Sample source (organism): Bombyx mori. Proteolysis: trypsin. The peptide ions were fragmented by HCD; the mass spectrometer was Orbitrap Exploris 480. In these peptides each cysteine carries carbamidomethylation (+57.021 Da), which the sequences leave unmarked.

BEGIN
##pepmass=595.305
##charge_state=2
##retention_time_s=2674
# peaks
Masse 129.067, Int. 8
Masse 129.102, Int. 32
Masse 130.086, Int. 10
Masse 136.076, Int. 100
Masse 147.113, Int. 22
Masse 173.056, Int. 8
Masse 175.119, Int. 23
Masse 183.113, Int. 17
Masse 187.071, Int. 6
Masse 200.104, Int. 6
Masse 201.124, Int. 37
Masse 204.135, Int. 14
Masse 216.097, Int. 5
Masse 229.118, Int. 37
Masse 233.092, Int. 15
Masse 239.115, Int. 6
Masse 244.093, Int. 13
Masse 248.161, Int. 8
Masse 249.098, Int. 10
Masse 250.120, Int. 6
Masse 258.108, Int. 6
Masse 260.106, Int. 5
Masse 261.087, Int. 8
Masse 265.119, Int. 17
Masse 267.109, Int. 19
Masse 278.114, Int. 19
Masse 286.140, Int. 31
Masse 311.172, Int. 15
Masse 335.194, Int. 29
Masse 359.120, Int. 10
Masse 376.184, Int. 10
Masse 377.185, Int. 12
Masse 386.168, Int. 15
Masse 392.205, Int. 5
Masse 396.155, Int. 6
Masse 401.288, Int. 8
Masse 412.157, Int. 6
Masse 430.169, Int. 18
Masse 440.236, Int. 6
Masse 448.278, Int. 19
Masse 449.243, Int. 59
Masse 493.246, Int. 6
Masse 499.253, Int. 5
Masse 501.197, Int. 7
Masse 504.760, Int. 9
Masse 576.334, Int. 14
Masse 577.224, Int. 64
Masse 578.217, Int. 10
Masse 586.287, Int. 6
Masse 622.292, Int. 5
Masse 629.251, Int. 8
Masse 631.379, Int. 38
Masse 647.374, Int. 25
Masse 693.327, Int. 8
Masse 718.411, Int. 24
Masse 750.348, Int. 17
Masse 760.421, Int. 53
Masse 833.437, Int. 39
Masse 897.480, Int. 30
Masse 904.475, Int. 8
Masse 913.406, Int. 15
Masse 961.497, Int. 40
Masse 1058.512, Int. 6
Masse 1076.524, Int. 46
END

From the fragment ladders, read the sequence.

The precursor ion (m/z 595.305, charge 2+) has a neutral mass of 1188.595 Da.

Beginning at water plus a proton (19.018), read the y ions from the C-terminus:
y1 147.113: +128.095 = K
y2 248.161: +101.048 = T
y3 335.194: +87.033 = S
y4 448.278: +113.084 = L/I
y5 576.334: +128.056 = Q
y6 647.374: +71.040 = A
y7 718.411: +71.037 = A
y8 833.437: +115.026 = D
y9 904.475: +71.038 = A
y10 961.497: +57.022 = G
y11 1076.524: +115.027 = D
Going from the last y ion to the whole peptide (MH+): 113.08 = L/I

b series, reading in from the N-terminus, initial value a proton (1.007):
b2 229.118: +228.111 = perhaps D + L/I, or E + V, or M + P (order unknown)
b3 286.140: +57.022 = G

Sequence matched: IDGADAAQISTK (theoretical mass 1188.599 Da). These steps cannot tell L from I.

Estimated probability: 99%
Marked peaks: 129.102 = y1-H2O, 130.086 = y1-NH3, 147.113 = y1, 201.124 = a2, 229.118 = b2, 244.093 = DGA internal, 248.161 = y2, 258.108 = ADA internal, 286.140 = b3, 335.194 = y3, 359.120 = DGAD internal, 386.168 = DAAQ internal, 448.278 = y4, 576.334 = y5, 647.374 = y6, 718.411 = y7, 833.437 = y8, 904.475 = y9, 961.497 = y10, 1058.512 = y11-H2O, 1076.524 = y11
Probable second peptide in the scan: YNYGAETNMK, 2+, precursor 595.76. Ions: 278.114 = b2, 493.246 = y4, 622.292 = y5, 693.327 = y6, 750.348 = y7, 913.406 = y8